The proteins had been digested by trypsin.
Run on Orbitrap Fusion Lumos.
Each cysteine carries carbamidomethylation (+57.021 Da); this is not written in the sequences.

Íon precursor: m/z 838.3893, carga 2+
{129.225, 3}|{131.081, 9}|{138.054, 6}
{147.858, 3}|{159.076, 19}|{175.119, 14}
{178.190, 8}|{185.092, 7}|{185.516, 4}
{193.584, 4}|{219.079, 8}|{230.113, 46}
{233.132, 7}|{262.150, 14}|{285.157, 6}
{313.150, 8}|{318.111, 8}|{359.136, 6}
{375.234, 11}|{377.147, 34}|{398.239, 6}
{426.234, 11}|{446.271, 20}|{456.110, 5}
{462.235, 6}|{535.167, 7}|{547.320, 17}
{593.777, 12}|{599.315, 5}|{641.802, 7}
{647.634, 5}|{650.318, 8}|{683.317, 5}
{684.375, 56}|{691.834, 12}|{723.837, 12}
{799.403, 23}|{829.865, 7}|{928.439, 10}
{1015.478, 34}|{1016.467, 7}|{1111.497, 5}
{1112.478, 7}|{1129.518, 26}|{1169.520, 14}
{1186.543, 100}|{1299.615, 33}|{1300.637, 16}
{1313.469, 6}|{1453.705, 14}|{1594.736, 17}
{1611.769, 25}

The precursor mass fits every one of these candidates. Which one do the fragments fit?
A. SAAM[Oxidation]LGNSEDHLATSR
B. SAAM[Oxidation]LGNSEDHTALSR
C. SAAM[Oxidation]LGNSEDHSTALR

Which one? B, SAAM[Oxidation]LGNSEDHTALSR. Per candidate, the matched b and y ions number 16 for A, 18 for B and 15 for C.

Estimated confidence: 0.99
Fragment annotation: 131.08 -> a2+; 159.08 -> b2+; 175.12 -> y1+; 219.08 -> internal AM[Oxidation]; 230.11 -> b3+; 262.15 -> y2+; 285.16 -> internal LGN; 313.15 -> b4-CH4SO+; 359.14 -> b4-H2O+; 375.23 -> y3+; 377.15 -> b4+; 426.23 -> b5-CH4SO+; 446.27 -> y4+; 547.32 -> y5+; 593.78 -> y11++; 641.80 -> y12-NH3++; 650.32 -> y12++; 684.38 -> y6+; 691.83 -> y13-CH4SO++; 723.84 -> y13++; 799.40 -> y7+; 829.87 -> prec-NH3++; 928.44 -> y8+; 1015.48 -> y9+; 1111.50 -> y10-H2O+; 1129.52 -> y10+; 1169.52 -> y11-NH3+; 1186.54 -> y11+; 1299.62 -> y12+; 1453.71 -> y14-CH4SO+